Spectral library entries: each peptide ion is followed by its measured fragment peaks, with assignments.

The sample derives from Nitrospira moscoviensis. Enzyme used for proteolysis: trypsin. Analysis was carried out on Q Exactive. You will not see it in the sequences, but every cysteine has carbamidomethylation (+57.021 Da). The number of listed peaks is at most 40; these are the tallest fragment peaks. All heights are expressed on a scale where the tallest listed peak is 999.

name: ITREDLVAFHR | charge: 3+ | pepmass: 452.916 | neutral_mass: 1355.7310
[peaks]
- 615.307  999 <b5>
- 110.071  978 <imm(H)>
- 120.080  809 <imm(F)>
- 530.278  793 <y4>
- 728.393  626 <b6>
- 175.118  622 <y1>
- 129.102  512
- 185.164  305 <internal LV-CO>
- 459.244  278 <y3>
- 235.118  270
- 166.060  237
- 350.701  228
- 312.175  219 <y2>
- 265.644  202 <y4 2+>
- 490.271  183
- 295.150  175 <y2-NH3>
- 213.158  172 <internal LV>
- 629.343  164 <y5>
- 130.087  151
- 209.043  141
- 472.319  129
- 361.455  127
- 144.358  117
- 166.223  115
Certainty: secure, 99%